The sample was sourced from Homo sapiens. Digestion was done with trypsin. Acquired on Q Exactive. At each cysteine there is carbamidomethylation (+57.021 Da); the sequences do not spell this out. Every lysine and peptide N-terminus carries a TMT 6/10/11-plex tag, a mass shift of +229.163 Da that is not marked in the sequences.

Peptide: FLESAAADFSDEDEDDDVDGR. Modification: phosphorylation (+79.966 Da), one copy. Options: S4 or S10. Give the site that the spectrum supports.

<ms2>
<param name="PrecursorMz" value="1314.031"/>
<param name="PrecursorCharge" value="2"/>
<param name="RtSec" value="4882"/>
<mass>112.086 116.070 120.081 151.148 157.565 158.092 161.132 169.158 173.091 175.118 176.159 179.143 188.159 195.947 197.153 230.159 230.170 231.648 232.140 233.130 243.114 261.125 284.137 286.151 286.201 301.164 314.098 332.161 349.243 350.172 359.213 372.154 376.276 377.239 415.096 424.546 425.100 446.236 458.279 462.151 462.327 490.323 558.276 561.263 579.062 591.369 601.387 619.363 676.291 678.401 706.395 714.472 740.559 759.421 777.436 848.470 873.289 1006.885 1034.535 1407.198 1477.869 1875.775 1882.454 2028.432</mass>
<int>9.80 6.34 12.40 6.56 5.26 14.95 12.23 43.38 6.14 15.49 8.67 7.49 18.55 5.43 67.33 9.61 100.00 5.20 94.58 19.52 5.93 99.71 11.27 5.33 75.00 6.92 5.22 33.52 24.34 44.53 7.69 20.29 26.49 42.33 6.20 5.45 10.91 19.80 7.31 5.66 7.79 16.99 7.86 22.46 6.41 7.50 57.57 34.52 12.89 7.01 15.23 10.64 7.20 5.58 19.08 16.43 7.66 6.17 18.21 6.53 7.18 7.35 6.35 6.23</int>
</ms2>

Supporting ion data: b5 at 777.436, b6 at 848.470 and b8 at 1034.535. Fit: S10, not S4. Answer: S10 (FLESAAADFS[Phospho]DEDEDDDVDGR).

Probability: 99%
Annotation:
- y1, 175.118
- y2, 232.140
- y4, 446.236
- y5, 561.263
- y6, 676.291
- b1, 377.239
- b2, 490.323
- b3, 619.363
- b4, 706.395
- b5, 777.436
- b6, 848.470
- b8, 1034.535
- y1-NH3, 158.092
- b5-H2O, 759.421
- a1, 349.243
- a2, 462.327
- a3, 591.369
- a4, 678.401
- imm(R-NH3), 112.086
- imm(F), 120.081
- intact tag, 230.170